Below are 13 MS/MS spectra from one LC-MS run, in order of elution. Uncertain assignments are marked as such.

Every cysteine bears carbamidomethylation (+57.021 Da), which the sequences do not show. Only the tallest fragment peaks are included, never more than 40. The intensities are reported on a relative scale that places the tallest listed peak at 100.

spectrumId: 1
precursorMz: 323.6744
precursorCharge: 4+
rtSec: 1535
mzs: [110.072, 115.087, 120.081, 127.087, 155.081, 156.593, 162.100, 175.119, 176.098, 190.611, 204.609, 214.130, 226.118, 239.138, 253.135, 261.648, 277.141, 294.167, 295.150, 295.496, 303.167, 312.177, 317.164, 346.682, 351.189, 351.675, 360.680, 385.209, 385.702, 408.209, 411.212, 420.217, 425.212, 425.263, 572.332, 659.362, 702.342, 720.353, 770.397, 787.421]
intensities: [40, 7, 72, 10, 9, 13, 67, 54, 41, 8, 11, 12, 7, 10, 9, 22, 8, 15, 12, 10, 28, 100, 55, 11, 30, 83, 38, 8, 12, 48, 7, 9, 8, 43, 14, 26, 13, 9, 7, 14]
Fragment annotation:
m/z 175.119: y1 +R
m/z 312.177: y2 +H
m/z 156.593: y2++
m/z 425.263: y3 +I
m/z 572.332: y4 +F
m/z 659.362: y5 +S
m/z 787.421: y6 +Q
m/z 295.496: y7+++ +P
m/z 214.130: b2 +RG
m/z 351.189: b3 +H
m/z 176.098: b3++
m/z 408.209: b4 +G
m/z 204.609: b4++
m/z 253.135: b5++ +P
m/z 317.164: b6++ +Q
m/z 720.353: b7 +S
m/z 360.680: b7++
m/z 294.167: y2-H2O
m/z 295.150: y2-NH3
m/z 770.397: y6-NH3
m/z 385.209: y6-H2O++
m/z 385.702: y6-NH3++
m/z 702.342: b7-H2O
m/z 351.675: b7-H2O++
m/z 425.212: b8-H2O++
m/z 127.087: internal GP-CO
m/z 155.081: internal GP
m/z 226.118: internal PQ
m/z 110.072: H immonium
m/z 120.081: F immonium
Plausible peptides:
#1 RGHGPQSFIHR, very high
Intensity explained: 82%
Measured neutral mass: 1290.668 Da

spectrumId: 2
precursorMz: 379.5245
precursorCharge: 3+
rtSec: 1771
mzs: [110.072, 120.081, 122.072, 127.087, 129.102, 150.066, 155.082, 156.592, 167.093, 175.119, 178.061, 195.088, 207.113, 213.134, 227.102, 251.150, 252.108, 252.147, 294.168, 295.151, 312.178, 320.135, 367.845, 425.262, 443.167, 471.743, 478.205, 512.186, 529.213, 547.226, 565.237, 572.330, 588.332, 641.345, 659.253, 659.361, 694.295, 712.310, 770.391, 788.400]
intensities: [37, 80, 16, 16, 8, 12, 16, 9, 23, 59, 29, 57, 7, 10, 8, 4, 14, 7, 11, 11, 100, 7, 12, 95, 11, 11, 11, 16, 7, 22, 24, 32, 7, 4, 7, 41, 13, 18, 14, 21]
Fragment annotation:
m/z 175.119: y1 +R
m/z 312.178: y2 +H
m/z 156.592: y2++
m/z 425.262: y3 +I
m/z 213.134: y3++
m/z 572.330: y4 +F
m/z 659.361: y5 +S
m/z 788.400: y6 +Q[Deamidated]
m/z 471.743: y8++ +GP
m/z 195.088: b2 +GH
m/z 252.108: b3 +G
m/z 478.205: b5 +PQ[Deamidated]
m/z 565.237: b6 +S
m/z 712.310: b7 +F
m/z 294.168: y2-H2O
m/z 295.151: y2-NH3
m/z 770.391: y6-H2O
m/z 547.226: b6-H2O
m/z 694.295: b7-H2O
m/z 167.093: a2
m/z 127.087: internal GP-CO
m/z 155.082: internal GP
m/z 227.102: internal PQ[Deamidated]
m/z 251.150: internal IH
m/z 110.072: H immonium
m/z 120.081: F immonium
Plausible peptides:
#1 GHGPQ[Deamidated]SFIHR, very high
Intensity explained: 84%
Measured neutral mass: 1135.552 Da

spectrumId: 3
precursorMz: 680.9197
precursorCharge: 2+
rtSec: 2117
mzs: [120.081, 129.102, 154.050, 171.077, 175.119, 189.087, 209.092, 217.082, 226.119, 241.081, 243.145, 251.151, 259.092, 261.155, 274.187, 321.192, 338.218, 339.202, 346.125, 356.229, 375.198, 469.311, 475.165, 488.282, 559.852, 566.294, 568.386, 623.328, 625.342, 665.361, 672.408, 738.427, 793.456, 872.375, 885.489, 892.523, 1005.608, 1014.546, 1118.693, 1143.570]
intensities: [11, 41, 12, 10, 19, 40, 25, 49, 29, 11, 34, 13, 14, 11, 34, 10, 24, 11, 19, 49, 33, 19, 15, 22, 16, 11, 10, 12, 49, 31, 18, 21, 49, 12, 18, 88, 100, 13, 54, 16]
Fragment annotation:
m/z 175.119: y1 +R
m/z 274.187: y2 +V
m/z 566.294: y4 +YE
m/z 665.361: y5 +V
m/z 793.456: y6 +K
m/z 892.523: y7 +V
m/z 1005.608: y8 +I
m/z 1118.693: y9 +L
m/z 559.852: y9++
m/z 243.145: b2 +NK
m/z 356.229: b3 +L
m/z 469.311: b4 +I
m/z 568.386: b5 +V
m/z 226.119: b2-NH3
m/z 338.218: b3-H2O
m/z 339.202: b3-NH3
m/z 672.408: p-NH3++
Plausible peptides:
#1 NKLIVKVYEVR, very high
Intensity explained: 56%
Measured neutral mass: 1359.825 Da

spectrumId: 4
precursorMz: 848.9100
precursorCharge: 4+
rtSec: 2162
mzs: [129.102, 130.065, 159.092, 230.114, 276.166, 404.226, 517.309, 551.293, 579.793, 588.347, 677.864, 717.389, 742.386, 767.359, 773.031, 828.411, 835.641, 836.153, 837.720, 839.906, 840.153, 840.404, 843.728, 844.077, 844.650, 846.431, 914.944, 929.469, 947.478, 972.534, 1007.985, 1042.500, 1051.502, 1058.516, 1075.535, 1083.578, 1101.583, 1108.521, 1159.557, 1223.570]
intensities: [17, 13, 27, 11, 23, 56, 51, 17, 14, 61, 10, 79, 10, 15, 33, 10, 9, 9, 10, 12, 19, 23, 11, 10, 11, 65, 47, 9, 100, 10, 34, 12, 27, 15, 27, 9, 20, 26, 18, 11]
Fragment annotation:
m/z 276.166: y2 +TR
m/z 404.226: y3 +Q
m/z 517.309: y4 +I
m/z 588.347: y5 +A
m/z 717.389: y6 +E
m/z 846.431: y7 +E
m/z 947.478: y8 +T
m/z 1075.535: y9 +Q
m/z 129.102: b2++ +KK
m/z 972.534: b8
m/z 1101.583: b9 +E
m/z 551.293: b9++
m/z 677.864: b12++ +PGV
m/z 742.386: b13++ +E
m/z 914.944: b16++ +DTE
m/z 1007.985: b17++ +W
m/z 1051.502: b18++ +S
m/z 1108.521: b19++ +N
m/z 773.031: b20+++ +T
m/z 929.469: y8-H2O
m/z 1058.516: y9-NH3
m/z 1159.557: y10-NH3
m/z 579.793: y10-H2O++
m/z 1042.500: b18-H2O++
m/z 230.114: internal TQ
m/z 159.092: W immonium
Plausible peptides:
#1 KKEIEESKEPGVEDTEWSNTQTEEAIQTR via the M+1 peak, high
Intensity explained: 83%
Measured neutral mass: 3391.611 Da (M+1 peak)

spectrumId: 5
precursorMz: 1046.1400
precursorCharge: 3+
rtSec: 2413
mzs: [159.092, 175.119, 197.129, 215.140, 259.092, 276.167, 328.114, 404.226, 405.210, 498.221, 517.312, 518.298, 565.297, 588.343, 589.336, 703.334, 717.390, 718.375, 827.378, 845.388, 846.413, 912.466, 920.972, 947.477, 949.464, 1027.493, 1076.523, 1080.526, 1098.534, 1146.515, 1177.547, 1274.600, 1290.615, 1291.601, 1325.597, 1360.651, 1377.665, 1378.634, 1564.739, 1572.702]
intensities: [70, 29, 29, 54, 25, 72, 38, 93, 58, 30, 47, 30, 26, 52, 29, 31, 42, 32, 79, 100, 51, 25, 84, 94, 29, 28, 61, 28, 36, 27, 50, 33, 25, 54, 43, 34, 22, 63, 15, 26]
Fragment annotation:
m/z 175.119: y1 +R
m/z 276.167: y2 +T
m/z 404.226: y3 +Q
m/z 517.312: y4 +I
m/z 588.343: y5 +A
m/z 717.390: y6 +E
m/z 947.477: y8 +TE
m/z 1076.523: y9 +Q[Deamidated]
m/z 1291.601: y11 +NT
m/z 1378.634: y12 +S
m/z 1564.739: y13 +W
m/z 1146.515: y20++
m/z 845.388: b7
m/z 1098.534: b10 +PGV
m/z 1572.702: b14
m/z 1274.600: y11-NH3
m/z 1360.651: y12-H2O
m/z 827.378: b7-H2O
m/z 1080.526: b10-H2O
m/z 215.140: a2
m/z 259.092: internal EE
m/z 498.221: internal PGVED
m/z 159.092: W immonium
Plausible peptides:
#1 EIEESKEPGVEDTEWSNTQ[Deamidated]TEEAIQTR, high
Intensity explained: 65%
Measured neutral mass: 3135.398 Da

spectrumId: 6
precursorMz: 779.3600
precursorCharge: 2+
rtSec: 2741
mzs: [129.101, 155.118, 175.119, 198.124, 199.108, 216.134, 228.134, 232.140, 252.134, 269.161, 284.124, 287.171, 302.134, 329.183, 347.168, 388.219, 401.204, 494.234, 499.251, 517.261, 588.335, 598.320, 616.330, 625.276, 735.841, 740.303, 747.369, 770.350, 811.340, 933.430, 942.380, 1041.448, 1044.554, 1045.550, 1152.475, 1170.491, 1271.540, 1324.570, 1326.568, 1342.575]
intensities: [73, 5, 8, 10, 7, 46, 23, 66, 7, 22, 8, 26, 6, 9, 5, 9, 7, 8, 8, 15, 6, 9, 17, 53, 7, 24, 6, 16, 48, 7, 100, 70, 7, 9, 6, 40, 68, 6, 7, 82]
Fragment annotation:
m/z 175.119: y1 +R
m/z 232.140: y2 +G
m/z 347.168: y3 +D
m/z 494.234: y4 +F
m/z 625.276: y5 +M
m/z 740.303: y6 +D
m/z 811.340: y7 +A
m/z 942.380: y8 +M
m/z 1041.448: y9 +V
m/z 1170.491: y10 +E
m/z 1271.540: y11 +T
m/z 1342.575: y12 +A
m/z 735.841: y13++ +K
m/z 216.134: b2 +SK
m/z 287.171: b3 +A
m/z 388.219: b4 +T
m/z 517.261: b5 +E
m/z 616.330: b6 +V
m/z 747.369: b7 +M
m/z 933.430: b9 +AD
m/z 1326.568: b12 +MFD
m/z 1152.475: y10-H2O
m/z 1324.570: y12-H2O
m/z 198.124: b2-H2O
m/z 199.108: b2-NH3
m/z 269.161: b3-H2O
m/z 499.251: b5-H2O
m/z 598.320: b6-H2O
m/z 588.335: a6
m/z 770.350: p-H2O++
m/z 284.124: internal ATE-H2O
m/z 302.134: internal ATE
m/z 401.204: internal ATEV
Plausible peptides:
#1 SKATEVMADMFDGR, very high
Intensity explained: 86%
Measured neutral mass: 1556.705 Da

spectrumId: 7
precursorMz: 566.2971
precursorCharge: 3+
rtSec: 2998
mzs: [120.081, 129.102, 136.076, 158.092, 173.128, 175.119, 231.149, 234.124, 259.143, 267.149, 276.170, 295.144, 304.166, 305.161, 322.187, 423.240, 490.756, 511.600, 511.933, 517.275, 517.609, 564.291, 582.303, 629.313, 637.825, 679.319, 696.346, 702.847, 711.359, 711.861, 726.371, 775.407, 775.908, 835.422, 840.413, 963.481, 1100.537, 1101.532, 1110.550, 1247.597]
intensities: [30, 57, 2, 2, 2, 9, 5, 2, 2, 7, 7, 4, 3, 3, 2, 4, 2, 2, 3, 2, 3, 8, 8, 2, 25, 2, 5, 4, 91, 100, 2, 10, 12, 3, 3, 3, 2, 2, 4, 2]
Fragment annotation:
m/z 175.119: y1 +R
m/z 322.187: y2 +F
m/z 582.303: y4 +PY
m/z 696.346: y5 +N
m/z 490.756: y7++ +QR
m/z 564.291: y8++ +F
m/z 637.825: y9++ +F
m/z 711.359: y10++ +F
m/z 775.407: y11++ +K
m/z 517.275: y11+++
m/z 276.170: b2 +FK
m/z 423.240: b3 +F
m/z 158.092: y1-NH3
m/z 305.161: y2-NH3
m/z 679.319: y5-NH3
m/z 835.422: y6-NH3
m/z 963.481: y7-NH3
m/z 1110.550: y8-NH3
m/z 629.313: y9-NH3++
m/z 702.847: y10-NH3++
m/z 259.143: b2-NH3
m/z 267.149: internal FF-CO
m/z 295.144: internal FF
m/z 120.081: F immonium
m/z 136.076: Y immonium
m/z 517.609: y11+++ isotope
m/z 711.861: y10++ isotope
m/z 775.908: y11++ isotope
Plausible peptides:
#1 FKFFFQRNPYFR, very high
Intensity explained: 81%
Measured neutral mass: 1695.869 Da

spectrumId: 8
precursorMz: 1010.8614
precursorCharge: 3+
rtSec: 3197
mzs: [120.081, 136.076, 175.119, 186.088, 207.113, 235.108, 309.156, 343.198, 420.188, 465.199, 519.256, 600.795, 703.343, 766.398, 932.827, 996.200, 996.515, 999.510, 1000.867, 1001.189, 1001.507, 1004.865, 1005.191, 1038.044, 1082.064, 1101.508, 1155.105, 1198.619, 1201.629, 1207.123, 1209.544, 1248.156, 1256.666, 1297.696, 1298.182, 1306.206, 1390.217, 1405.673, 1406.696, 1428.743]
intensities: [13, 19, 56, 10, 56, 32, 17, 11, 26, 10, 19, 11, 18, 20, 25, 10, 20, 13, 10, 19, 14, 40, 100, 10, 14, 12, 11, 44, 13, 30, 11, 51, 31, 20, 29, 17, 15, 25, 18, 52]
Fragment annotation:
m/z 175.119: y1 +R
m/z 1207.123: y20++
m/z 1256.666: y21++ +V
m/z 1306.206: y22++ +V
m/z 932.827: y24+++ +GQ
m/z 235.108: b2 +SF
m/z 420.188: b4 +GQ
m/z 519.256: b5 +V
m/z 1428.743: b25++
m/z 1038.044: y17-NH3++
m/z 1155.105: y19-NH3++
m/z 1198.619: y20-NH3++
m/z 1248.156: y21-NH3++
m/z 1297.696: y22-NH3++
m/z 1390.217: y24-NH3++
m/z 207.113: a2
m/z 1004.865: p-H2O+++
m/z 1005.191: p-NH3+++
m/z 186.088: internal GQ
m/z 120.081: F immonium
Plausible peptides:
#1 SFGQVVSFSTLIMWRRGHGPQSFIHR, low
Measured neutral mass: 3029.562 Da

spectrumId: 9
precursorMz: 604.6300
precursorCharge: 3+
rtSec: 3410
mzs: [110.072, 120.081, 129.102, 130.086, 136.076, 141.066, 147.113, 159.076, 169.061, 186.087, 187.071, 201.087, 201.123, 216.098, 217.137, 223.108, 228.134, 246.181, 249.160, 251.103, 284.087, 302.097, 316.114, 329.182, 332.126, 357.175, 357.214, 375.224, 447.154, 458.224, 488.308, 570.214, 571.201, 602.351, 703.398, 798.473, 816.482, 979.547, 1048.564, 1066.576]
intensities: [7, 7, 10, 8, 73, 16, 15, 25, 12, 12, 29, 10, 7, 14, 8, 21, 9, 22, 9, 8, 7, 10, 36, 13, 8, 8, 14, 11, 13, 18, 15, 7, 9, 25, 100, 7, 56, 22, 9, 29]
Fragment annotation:
m/z 147.113: y1 +K
m/z 246.181: y2 +V
m/z 375.224: y3 +E
m/z 488.308: y4 +L
m/z 602.351: y5 +N
m/z 703.398: y6 +T
m/z 816.482: y7 +L
m/z 979.547: y8 +Y
m/z 1066.576: y9 +S
m/z 187.071: b2 +GQ[Deamidated]
m/z 302.097: b3 +D
m/z 129.102: y1-H2O
m/z 130.086: y1-NH3
m/z 357.214: y3-H2O
m/z 798.473: y7-H2O
m/z 1048.564: y9-H2O
m/z 169.061: b2-H2O
m/z 284.087: b3-H2O
m/z 159.076: a2
m/z 201.087: internal AE
m/z 201.123: internal LS
m/z 216.098: internal TN
m/z 223.108: internal SY-CO
m/z 228.134: internal NL
m/z 251.103: internal SY
m/z 316.114: internal Q[Deamidated]DA
m/z 329.182: internal LTN
m/z 332.126: internal AEM
m/z 357.175: internal NLE
m/z 447.154: internal DAEM
m/z 458.224: internal TNLE
m/z 136.076: Y immonium
Plausible peptides:
#1 GQ[Deamidated]DAEMLSYLTNLEVK, very high
Intensity explained: 90%
Measured neutral mass: 1810.868 Da

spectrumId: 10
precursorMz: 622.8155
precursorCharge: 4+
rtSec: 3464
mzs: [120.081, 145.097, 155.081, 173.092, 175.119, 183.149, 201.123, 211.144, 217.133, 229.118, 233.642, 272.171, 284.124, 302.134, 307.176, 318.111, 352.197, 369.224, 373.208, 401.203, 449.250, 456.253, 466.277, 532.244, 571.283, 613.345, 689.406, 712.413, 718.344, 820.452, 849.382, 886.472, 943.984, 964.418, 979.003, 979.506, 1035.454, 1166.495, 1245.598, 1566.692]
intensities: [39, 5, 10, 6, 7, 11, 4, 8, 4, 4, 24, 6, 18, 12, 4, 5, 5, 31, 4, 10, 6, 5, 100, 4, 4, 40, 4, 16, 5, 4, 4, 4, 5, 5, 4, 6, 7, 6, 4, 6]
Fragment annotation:
m/z 175.119: y1 +R
m/z 272.171: y2 +P
m/z 369.224: y3 +P
m/z 466.277: y4 +P
m/z 233.642: y4++
m/z 613.345: y5 +F
m/z 307.176: y5++
m/z 712.413: y6 +V
m/z 689.406: y12++
m/z 820.452: y14++ +FD
m/z 979.003: y17++ +ADM
m/z 173.092: b2 +AT
m/z 302.134: b3 +E
m/z 401.203: b4 +V
m/z 532.244: b5 +M
m/z 1566.692: b14
m/z 352.197: y3-NH3
m/z 449.250: y4-NH3
m/z 155.081: b2-H2O
m/z 284.124: b3-H2O
m/z 145.097: a2
m/z 373.208: a4
m/z 183.149: internal PI-CO
m/z 201.123: internal EV-CO
m/z 211.144: internal PI
m/z 229.118: internal EV
m/z 318.111: internal MAD
m/z 456.253: internal GRLE
m/z 120.081: F immonium
m/z 979.506: y17++ isotope
Plausible peptides:
#1 ATEVMADMFDGRLEPIVFPPPR, very high
Intensity explained: 90%
Measured neutral mass: 2487.233 Da

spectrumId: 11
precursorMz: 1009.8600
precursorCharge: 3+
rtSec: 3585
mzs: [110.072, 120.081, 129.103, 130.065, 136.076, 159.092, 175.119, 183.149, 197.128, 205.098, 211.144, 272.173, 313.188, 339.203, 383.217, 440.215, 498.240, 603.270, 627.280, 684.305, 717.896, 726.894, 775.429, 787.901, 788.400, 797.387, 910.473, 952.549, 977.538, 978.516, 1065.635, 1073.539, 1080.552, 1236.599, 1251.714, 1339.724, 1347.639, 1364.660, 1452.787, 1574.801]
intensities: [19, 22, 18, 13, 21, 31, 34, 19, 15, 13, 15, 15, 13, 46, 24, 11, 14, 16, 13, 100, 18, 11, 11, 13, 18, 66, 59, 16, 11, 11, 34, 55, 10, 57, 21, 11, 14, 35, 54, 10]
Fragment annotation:
m/z 175.119: y1 +R
m/z 383.217: y3 +AH
m/z 498.240: y4 +D
m/z 627.280: y5 +E
m/z 684.305: y6 +G
m/z 797.387: y7 +L
m/z 910.473: y8 +L
m/z 1073.539: y9 +Y
m/z 1236.599: y10 +Y
m/z 1364.660: y11 +Q
m/z 1574.801: y13 +PL
m/z 787.901: y13++
m/z 1339.724: b11
m/z 1347.639: y11-NH3
m/z 183.149: internal PL-CO
m/z 211.144: internal PL
m/z 313.188: internal AQI
m/z 339.203: internal PLQ
m/z 440.215: internal YYL
m/z 110.072: H immonium
m/z 136.076: Y immonium
m/z 159.092: W immonium
m/z 788.400: y13++ isotope
Plausible peptides:
#1 [Acetyl]-IAQIIKEDLWSNPLQYYLLGEDAHR, high
#2 IAQIIK[Acetyl]EDLWSNPLQYYLLGEDAHR, very low
The peaks do not settle the modification site.
Intensity explained: 69%
Measured neutral mass: 3026.558 Da

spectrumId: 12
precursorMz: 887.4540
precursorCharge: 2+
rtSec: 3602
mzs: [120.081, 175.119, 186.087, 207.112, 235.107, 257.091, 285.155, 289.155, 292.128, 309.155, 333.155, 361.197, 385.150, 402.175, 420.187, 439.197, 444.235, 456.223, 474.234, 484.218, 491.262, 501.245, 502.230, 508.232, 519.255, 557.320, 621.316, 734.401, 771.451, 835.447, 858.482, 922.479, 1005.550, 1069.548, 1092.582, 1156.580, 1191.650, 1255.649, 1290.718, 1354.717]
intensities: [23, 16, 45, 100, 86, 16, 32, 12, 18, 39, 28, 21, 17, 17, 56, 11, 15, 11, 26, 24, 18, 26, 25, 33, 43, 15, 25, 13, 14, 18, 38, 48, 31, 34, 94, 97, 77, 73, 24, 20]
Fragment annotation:
m/z 175.119: y1 +R
m/z 361.197: y2 +W
m/z 508.232: y3 +M[Oxidation]
m/z 621.316: y4 +I
m/z 734.401: y5 +L
m/z 835.447: y6 +T
m/z 922.479: y7 +S
m/z 1069.548: y8 +F
m/z 1156.580: y9 +S
m/z 1255.649: y10 +V
m/z 1354.717: y11 +V
m/z 235.107: b2 +SF
m/z 292.128: b3 +G
m/z 420.187: b4 +Q
m/z 519.255: b5 +V
m/z 444.235: y3-CH4SO
m/z 557.320: y4-CH4SO
m/z 771.451: y6-CH4SO
m/z 858.482: y7-CH4SO
m/z 1005.550: y8-CH4SO
m/z 1092.582: y9-CH4SO
m/z 1191.650: y10-CH4SO
m/z 1290.718: y11-CH4SO
m/z 402.175: b4-H2O
m/z 501.245: b5-H2O
m/z 502.230: b5-NH3
m/z 207.112: a2
m/z 491.262: a5
m/z 186.087: internal GQ
m/z 285.155: internal GQV
m/z 333.155: internal FGQ
m/z 120.081: F immonium
Plausible peptides:
#1 SFGQVVSFSTLIM[Oxidation]WR, very high
Intensity explained: 89%
Measured neutral mass: 1772.893 Da

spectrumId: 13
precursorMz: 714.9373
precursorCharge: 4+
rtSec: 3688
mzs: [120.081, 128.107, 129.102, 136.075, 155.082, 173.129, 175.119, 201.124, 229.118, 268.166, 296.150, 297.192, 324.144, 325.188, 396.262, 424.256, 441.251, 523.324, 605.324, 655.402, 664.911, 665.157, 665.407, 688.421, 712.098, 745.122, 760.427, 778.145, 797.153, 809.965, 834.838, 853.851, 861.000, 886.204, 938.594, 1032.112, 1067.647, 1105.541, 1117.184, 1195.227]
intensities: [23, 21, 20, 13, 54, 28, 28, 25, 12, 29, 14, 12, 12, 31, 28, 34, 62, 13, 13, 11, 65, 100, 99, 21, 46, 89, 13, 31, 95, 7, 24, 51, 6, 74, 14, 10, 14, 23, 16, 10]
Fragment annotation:
m/z 175.119: y1 +R
m/z 441.251: y8++
m/z 655.402: y17+++
m/z 688.421: y18+++ +V
m/z 1067.647: y19++ +A
m/z 712.098: y19+++
m/z 1117.184: y20++ +V
m/z 745.122: y20+++
m/z 778.145: y21+++ +V
m/z 1195.227: y22++ +G
m/z 797.153: y22+++
m/z 834.838: y23+++ +L
m/z 853.851: y24+++ +G
m/z 886.204: y25+++ +P
m/z 664.911: y25++++
m/z 201.124: b2 +VT
m/z 861.000: y15-NH3++
m/z 173.129: a2
m/z 155.082: internal PG
m/z 229.118: internal VE
m/z 268.166: internal PGL
m/z 325.188: internal PGLG
m/z 424.256: internal PGLGV
m/z 523.324: internal PGLGVV
m/z 120.081: F immonium
m/z 665.157: y25++++ isotope
m/z 665.407: y25++++ 2nd isotope
Plausible peptides:
#1 VTPGLGVVAVLLLFLVVREPPRGAVER, high
Intensity explained: 85%
Measured neutral mass: 2855.720 Da

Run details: Source organism: Homo sapiens. Digestion protease: trypsin. Peptides were fragmented with HCD.